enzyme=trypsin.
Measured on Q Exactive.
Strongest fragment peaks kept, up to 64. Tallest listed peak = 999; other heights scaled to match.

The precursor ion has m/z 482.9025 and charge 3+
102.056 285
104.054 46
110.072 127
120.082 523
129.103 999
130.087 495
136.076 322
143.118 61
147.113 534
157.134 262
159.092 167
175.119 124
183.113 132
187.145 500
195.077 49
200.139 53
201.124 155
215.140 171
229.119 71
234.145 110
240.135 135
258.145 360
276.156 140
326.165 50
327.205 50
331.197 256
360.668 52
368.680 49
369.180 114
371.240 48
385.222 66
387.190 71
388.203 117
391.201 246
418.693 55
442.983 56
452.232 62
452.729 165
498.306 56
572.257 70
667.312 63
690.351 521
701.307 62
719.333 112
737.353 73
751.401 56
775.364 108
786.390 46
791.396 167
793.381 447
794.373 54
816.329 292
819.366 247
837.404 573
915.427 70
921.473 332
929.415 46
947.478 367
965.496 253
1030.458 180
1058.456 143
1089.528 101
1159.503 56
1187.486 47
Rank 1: IDEWRNDLEEK (confidence 0.99)
Modified residues: none
Molecular formula: C62H95N17O23
Monoisotopic mass: 1445.6787 Da
Intensity explained: 30%
Cleavages seen: 7 of 10
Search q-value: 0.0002
From protein: Uncharacterized protein (FUT82_04485, A0A0B7GW31)
Location: 504-514
Order not shown by the fragments: R5-D7, L8-E9
Peak assignments: 129.103 -> y1-18, 147.113 -> y1, 130.087 -> y1-17, 258.145 -> y2-18, 102.056 -> imm(E), 159.092 -> imm(W), 201.124 -> a2, 276.156 -> y2, 1089.528 -> y8, 387.190 -> y3-18, 229.119 -> b2, 667.312 -> y10^2+, 452.232 -> y7^2+, 929.415 -> b7